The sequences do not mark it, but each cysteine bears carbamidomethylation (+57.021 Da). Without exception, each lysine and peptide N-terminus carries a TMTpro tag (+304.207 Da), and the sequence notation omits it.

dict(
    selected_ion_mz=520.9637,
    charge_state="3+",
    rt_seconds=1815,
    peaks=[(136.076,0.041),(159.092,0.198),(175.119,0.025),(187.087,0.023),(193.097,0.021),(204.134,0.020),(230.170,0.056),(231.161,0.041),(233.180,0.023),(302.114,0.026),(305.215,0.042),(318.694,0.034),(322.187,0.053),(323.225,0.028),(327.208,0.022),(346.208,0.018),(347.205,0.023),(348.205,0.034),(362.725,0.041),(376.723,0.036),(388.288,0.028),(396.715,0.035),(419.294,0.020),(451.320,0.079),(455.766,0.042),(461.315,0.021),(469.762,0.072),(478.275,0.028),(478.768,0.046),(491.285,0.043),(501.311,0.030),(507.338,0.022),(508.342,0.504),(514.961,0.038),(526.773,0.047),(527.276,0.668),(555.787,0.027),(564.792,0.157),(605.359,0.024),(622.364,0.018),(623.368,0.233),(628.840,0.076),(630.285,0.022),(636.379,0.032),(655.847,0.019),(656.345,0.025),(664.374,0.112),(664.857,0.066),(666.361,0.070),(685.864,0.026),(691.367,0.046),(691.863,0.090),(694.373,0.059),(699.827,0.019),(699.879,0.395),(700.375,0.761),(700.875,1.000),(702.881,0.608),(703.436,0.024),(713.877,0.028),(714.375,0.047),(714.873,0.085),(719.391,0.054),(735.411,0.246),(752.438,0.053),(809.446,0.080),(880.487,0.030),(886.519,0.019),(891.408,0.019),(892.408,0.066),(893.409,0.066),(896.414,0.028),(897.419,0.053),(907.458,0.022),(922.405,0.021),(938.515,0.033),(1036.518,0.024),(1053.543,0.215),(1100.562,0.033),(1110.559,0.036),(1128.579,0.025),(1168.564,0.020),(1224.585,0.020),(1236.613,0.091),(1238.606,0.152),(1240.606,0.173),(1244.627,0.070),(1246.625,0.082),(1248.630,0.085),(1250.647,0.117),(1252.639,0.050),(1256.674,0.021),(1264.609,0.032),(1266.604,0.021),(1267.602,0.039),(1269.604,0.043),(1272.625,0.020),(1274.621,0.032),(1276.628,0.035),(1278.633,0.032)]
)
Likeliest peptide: RGYAWDGK
Posterior probability: 99%
Also possible: n/a
Precursor error: -0.8 ppm; Bond coverage: 6 of 7; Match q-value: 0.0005; Protein match: Gamma-aminobutyric acid receptor subunit alpha-1 (Gabra1, P62812); Species: Mus musculus; Precursor neutral mass: 1559.869 Da; Residues whose order the peaks leave open: G2-Y3
Annotated peaks: 136.076 -> imm(Y), 159.092 -> imm(W), 231.161 -> b1²⁺, 305.215 -> whole tag, 376.723 -> b4²⁺, 396.715 -> y4-NH3²⁺, 451.320 -> y1, 461.315 -> b1, 469.762 -> b5²⁺, 501.311 -> b2-NH3, 508.342 -> y2, 514.961 -> p-H2O³⁺, 527.276 -> b6²⁺, 555.787 -> b7²⁺, 605.359 -> y3-H2O, 623.368 -> y3, 664.374 -> b3-NH3, 735.411 -> b4-NH3, 752.438 -> b4, 809.446 -> y4, 880.487 -> y5, 938.515 -> b5, 1036.518 -> b6-NH3, 1053.543 -> b6, 1100.562 -> y7, 1110.559 -> b7

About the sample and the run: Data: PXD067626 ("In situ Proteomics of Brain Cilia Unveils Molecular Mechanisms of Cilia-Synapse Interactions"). The material is from Mus musculus. Recorded for this sample: extract: streptavidin-enriched biotinylated proteins; fraction: fraction 9. Protease for the digest: trypsin. Fragmentation was done with HCD.